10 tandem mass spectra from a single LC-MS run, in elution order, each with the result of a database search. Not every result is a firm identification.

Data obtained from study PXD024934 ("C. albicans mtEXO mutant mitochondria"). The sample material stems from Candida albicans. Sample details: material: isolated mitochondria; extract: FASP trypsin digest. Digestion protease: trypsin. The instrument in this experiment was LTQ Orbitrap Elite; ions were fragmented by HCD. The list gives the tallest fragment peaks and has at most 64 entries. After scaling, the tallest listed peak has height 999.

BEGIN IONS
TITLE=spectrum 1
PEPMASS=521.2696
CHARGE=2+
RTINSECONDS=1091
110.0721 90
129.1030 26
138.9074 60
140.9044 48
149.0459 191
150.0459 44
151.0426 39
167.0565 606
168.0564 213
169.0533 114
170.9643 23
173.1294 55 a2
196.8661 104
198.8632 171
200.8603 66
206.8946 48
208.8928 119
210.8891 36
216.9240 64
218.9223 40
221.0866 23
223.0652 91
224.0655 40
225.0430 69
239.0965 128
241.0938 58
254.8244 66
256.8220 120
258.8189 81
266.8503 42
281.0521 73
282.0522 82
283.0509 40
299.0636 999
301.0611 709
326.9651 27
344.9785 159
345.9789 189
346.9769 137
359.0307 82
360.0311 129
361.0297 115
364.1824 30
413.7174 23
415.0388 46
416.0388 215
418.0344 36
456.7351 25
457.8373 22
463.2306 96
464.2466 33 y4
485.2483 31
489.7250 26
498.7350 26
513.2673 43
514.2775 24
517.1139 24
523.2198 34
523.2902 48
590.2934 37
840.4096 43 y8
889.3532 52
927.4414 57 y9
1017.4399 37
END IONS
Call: ISSTTSTSTR at M+1, 50%

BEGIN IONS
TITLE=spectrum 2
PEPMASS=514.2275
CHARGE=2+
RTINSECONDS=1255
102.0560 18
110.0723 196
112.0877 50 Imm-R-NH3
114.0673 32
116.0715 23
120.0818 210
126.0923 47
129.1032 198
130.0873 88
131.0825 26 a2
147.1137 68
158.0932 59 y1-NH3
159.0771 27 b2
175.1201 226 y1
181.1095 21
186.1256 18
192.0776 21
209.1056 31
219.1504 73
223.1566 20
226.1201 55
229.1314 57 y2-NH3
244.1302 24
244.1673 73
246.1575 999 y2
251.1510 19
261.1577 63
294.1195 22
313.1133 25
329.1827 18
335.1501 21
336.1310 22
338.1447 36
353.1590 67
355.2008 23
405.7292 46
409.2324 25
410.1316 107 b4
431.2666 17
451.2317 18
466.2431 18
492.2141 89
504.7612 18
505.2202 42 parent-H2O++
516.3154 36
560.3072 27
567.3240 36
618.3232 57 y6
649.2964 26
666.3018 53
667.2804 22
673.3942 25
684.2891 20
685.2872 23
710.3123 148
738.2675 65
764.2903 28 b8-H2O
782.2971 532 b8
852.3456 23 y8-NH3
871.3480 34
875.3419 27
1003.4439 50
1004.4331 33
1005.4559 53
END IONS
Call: TGNDISGDAR, carrying a sodium ion in place of a proton (+21.982 Da) at an undetermined site, 30%

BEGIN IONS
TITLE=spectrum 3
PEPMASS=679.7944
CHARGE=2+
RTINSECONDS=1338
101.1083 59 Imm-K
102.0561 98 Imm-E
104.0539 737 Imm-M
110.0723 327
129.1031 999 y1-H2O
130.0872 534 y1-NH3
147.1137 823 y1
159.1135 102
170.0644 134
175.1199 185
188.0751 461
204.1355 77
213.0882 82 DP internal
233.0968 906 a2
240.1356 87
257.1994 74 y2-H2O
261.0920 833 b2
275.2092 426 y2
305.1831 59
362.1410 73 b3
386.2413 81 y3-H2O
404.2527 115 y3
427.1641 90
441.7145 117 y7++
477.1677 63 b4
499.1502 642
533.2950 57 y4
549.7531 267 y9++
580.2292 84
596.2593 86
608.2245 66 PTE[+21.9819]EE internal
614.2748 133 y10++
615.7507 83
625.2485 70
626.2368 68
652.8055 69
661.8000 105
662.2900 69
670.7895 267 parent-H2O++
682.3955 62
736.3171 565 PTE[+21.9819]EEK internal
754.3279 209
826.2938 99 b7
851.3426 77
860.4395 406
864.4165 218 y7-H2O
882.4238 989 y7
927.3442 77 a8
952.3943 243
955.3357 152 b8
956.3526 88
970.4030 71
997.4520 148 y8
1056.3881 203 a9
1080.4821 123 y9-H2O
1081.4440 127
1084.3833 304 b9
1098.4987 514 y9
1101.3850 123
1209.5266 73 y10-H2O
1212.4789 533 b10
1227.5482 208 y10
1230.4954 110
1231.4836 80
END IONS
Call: METDPTEEEKK + a sodium ion in place of a proton (+21.982 Da) (site open), 90%
Taxon: Candida albicans

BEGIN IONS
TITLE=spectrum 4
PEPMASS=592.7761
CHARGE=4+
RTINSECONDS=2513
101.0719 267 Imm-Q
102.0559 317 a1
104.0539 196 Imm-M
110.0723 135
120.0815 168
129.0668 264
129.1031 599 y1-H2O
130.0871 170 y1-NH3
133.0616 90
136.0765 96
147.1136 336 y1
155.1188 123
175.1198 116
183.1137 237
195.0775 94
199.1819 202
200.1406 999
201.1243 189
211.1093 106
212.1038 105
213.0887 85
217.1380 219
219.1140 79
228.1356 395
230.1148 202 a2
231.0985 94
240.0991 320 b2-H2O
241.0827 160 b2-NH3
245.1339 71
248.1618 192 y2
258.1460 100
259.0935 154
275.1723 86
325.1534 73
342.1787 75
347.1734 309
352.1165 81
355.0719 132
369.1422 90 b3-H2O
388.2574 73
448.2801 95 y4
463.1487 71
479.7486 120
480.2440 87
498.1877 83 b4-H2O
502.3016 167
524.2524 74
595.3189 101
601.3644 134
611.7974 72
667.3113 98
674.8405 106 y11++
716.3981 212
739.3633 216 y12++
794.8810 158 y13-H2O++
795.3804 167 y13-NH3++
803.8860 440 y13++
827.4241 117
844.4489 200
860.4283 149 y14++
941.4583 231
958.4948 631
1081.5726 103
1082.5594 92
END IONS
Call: EQEEMIEEENEREKDTVTK at M+2, 90%
Calculated monoisotopic mass: 2365.0591 Da
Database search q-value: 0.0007
Taxon: Candida albicans

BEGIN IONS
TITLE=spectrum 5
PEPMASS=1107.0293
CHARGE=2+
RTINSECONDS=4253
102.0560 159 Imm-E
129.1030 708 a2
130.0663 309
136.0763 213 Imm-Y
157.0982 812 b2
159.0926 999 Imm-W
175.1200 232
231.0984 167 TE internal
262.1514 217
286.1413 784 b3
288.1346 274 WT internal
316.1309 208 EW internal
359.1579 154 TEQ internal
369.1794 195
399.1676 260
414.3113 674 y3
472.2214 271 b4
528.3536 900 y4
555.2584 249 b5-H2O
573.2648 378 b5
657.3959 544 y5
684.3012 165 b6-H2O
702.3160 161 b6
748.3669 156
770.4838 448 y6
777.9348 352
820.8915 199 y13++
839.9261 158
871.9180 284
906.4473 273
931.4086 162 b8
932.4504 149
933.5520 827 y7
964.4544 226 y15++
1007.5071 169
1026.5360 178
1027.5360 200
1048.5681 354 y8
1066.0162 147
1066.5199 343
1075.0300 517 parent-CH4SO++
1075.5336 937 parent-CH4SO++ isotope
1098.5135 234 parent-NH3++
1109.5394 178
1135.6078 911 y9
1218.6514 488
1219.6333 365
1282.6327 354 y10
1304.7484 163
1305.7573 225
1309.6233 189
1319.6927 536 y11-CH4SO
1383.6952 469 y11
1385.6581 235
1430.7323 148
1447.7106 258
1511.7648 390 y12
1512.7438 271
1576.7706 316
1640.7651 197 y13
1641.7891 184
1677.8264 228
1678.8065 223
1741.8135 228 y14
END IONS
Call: GVEWTEQTM[+15.9949]SDYLENPK[+42.0470]K, 90%
Calculated monoisotopic mass: 2212.0358 Da
Error: +3.7 ppm
Taxon: Candida albicans

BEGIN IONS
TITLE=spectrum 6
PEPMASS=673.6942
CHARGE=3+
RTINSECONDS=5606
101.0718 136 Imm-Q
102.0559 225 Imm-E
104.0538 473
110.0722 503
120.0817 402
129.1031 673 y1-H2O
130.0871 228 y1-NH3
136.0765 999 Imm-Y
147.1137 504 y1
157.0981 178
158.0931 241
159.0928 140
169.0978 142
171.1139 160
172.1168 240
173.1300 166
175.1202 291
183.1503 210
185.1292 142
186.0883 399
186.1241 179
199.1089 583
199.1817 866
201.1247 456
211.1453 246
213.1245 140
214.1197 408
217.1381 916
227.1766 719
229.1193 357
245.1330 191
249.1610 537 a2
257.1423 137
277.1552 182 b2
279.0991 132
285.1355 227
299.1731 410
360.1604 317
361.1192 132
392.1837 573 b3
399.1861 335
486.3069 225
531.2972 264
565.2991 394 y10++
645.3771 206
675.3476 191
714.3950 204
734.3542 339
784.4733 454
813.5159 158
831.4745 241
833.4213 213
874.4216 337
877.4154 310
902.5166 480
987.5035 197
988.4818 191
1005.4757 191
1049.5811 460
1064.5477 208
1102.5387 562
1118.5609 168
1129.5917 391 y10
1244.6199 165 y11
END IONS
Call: LYDLLGVDPSANDQEIKK at M+1, 85%
Calculated monoisotopic mass: 2017.0368 Da
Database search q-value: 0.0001
Taxon: Candida albicans

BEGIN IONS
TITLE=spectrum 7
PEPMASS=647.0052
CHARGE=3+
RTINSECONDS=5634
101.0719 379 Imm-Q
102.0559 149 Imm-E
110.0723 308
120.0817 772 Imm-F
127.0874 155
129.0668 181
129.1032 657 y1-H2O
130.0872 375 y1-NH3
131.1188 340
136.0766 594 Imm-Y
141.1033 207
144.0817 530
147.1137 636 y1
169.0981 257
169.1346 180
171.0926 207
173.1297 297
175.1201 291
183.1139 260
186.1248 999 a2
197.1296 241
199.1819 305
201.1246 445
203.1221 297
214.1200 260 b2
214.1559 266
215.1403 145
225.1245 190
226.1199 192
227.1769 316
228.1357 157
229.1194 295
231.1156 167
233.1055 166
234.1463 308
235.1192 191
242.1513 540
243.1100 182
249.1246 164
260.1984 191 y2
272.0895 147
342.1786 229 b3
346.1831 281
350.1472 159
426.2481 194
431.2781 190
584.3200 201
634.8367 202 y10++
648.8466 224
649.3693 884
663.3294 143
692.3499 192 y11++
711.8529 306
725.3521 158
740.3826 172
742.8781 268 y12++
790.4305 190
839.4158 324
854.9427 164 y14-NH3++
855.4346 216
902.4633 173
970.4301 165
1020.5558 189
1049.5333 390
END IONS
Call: NVQITN[+0.9840]GQLYRDEFLK, 85%
Calculated monoisotopic mass: 1937.9847 Da
Error: +4.7 ppm
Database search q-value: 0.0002
Taxon: Candida albicans

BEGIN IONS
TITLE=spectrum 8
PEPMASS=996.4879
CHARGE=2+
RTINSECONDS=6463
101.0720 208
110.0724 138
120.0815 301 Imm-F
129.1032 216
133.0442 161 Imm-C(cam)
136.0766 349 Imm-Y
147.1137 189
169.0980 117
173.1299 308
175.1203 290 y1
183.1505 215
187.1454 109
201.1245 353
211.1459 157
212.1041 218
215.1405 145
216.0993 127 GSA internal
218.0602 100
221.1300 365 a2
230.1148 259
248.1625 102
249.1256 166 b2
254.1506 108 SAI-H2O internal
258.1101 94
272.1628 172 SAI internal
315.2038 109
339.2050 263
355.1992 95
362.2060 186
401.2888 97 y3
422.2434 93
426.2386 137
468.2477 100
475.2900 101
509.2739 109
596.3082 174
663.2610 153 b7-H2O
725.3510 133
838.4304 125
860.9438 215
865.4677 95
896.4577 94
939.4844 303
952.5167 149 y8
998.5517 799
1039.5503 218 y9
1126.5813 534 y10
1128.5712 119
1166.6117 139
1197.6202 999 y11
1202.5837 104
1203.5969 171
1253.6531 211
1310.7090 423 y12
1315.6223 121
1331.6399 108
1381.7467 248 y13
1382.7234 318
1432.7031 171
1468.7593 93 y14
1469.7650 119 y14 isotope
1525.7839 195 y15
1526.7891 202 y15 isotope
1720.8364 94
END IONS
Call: TFGC[+57.0215]GSAIASSSYATELIR at M+1, 99%
Calculated monoisotopic mass: 1989.9466 Da
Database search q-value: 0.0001
Taxon: Candida albicans

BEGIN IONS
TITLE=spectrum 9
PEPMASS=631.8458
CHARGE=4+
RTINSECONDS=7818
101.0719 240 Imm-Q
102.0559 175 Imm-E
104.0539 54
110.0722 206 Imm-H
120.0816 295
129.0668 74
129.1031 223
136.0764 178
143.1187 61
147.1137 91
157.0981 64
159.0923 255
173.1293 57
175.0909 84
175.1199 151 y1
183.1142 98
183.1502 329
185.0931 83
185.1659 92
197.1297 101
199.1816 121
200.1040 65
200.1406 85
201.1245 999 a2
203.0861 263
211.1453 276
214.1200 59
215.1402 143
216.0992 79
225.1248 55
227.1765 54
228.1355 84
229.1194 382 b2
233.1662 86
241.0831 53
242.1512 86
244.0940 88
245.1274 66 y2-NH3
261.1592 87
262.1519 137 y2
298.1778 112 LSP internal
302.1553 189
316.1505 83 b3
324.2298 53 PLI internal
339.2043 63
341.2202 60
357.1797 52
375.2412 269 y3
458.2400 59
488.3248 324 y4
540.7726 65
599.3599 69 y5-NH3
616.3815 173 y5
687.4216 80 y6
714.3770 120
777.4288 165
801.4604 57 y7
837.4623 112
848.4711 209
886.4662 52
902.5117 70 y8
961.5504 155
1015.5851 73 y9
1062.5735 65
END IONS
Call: DLSPLITNESTHSILTNAQLLSR at M+1, 98%
Calculated monoisotopic mass: 2522.3340 Da
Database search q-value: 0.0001
Taxon: Candida albicans

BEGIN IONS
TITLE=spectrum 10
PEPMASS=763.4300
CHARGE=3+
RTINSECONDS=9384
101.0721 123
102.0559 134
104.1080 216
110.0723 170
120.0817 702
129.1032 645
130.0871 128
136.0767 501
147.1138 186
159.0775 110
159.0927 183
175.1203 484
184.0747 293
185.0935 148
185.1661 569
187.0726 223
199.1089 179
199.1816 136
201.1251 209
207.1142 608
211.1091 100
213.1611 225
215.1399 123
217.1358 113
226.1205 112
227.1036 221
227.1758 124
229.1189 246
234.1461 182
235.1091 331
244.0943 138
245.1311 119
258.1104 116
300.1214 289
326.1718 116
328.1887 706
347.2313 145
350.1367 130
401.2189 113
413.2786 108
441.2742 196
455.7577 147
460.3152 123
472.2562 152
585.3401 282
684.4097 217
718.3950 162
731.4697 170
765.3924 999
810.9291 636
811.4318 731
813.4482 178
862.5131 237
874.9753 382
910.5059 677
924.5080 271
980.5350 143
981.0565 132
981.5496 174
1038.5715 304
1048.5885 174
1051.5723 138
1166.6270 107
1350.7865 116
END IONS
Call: no peptide assigned